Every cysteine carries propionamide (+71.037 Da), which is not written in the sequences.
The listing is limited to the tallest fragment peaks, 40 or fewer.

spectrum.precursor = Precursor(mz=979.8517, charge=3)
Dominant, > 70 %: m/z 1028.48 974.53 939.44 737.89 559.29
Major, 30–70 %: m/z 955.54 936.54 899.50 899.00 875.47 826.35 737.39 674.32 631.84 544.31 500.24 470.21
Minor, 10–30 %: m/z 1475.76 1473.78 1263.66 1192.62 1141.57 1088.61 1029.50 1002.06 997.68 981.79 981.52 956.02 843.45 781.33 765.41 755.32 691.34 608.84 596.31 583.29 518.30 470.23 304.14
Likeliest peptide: HVPEEVLAVLEQEPIILPAWDPMGALA
Reliability: 90%
Calculated monoisotopic mass: 2936.5358 Da | Matched intensity: 50% | Backbone bonds with an ion: 10 of 26 | Protein match: Bleomycin hydrolase (BLMH, Q13867) | Organism: Homo sapiens | Measured neutral mass: 2936.533 Da | Specificity: one end was not made by the enzyme | Residues whose order the peaks leave open: H1-V6, L7-A8, Q12-E13, P14-I16, P18-W20, P22-A27
Annotated peaks: 559.29 -> y6, 674.32 -> y7, 1028.48 -> y10, 1141.57 -> y11, 691.34 -> b6, 875.47 -> b8, 974.53 -> b9, 544.31 -> b10++, 608.84 -> b11++, 1473.78 -> b13, 737.39 -> b13++, 899.00 -> b16++, 955.54 -> b17++, 737.89 -> b13++ M+1, 899.50 -> b16++ M+1

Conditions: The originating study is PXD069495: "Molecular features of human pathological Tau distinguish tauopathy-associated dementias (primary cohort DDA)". The specimen is from Homo sapiens. Conditions of this sample: material: cerebral cortex; clinical group: chronic traumatic encephalopathy; extract: sarkosyl-insoluble fraction. Digestion protease: trypsin. The measurements were made on timsTOF Pro.